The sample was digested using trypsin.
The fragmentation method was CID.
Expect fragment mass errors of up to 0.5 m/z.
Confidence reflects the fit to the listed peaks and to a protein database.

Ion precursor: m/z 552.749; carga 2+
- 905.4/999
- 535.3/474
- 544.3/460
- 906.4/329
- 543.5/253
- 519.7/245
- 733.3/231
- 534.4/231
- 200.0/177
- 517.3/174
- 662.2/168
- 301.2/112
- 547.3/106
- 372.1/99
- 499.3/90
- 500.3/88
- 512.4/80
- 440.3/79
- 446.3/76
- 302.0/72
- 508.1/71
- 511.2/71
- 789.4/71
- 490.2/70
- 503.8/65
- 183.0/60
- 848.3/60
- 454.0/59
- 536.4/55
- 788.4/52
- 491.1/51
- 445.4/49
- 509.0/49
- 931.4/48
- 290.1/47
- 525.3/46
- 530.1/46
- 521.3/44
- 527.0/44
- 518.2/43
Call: AQGDADGSLDR (almost certain)
PTMs: none | Elemental formula: C42H69N15O20 | Calculated monoisotopic mass: 1103.4843 Da | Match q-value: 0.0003
What each peak is: 290.1 is y2, 490.2 is y4, 547.3 is y5, 662.2 is y6, 733.3 is y7, 848.3 is y8, 905.4 is y9, 517.3 is y10²⁺, 200.0 is b2, 372.1 is b4, 183.0 is b2-NH3, 543.5 is p-H2O²⁺, 906.4 is y9 M+1